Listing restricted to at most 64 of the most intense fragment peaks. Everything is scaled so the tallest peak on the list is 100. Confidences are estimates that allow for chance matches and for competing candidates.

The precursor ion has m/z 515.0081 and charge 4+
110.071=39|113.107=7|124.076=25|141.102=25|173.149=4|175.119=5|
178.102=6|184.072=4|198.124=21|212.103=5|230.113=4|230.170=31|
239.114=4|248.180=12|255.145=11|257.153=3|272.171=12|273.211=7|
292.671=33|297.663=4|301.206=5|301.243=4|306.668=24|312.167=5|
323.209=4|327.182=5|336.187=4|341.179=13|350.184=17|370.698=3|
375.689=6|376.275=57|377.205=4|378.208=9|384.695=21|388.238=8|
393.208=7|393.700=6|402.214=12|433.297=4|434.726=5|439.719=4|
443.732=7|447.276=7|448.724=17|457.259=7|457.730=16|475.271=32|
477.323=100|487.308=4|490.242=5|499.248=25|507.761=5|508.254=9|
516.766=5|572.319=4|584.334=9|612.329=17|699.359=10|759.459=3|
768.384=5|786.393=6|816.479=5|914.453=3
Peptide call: (+229.16)-ASSHSSQTQGGGS(+79.97)VTK(+229.16) - 65%; or (+229.16)-ASSHSSQT(+79.97)QGGGSVTK(+229.16) - 35%
Too few site-determining ions to place the modification firmly.
From protein: Prelamin-A/C (LMNA, P02545) | Position in protein: 402-417 | Organism: Homo sapiens
Peaks accounted for (first sequence): y1 (376.275); y2 (477.323); b1 (301.206); b2 (388.238); b3 (475.271); b4 (612.329); b4^2 (306.668); b5 (699.359); b5^2 (350.184); b6 (786.393); b6^2 (393.700); b7 (914.453); b7^2 (457.730); b8^2 (508.254); y4-98^2 (323.209); y6-98 (759.459); y7-98 (816.479); b3-18 (457.259); b4-18^2 (297.663); b5-18^2 (341.179); b6-18 (768.384); b6-18^2 (384.695); b7-18^2 (448.724); b8-18^2 (499.248); a1 (273.211); a3 (447.276); a4 (584.334); internal-QT-18 (212.103); internal-QT (230.113); immonium H (110.071); cleaved tag (230.170)

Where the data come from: organism=Homo sapiens. enzyme=trypsin. Instrument = Q Exactive.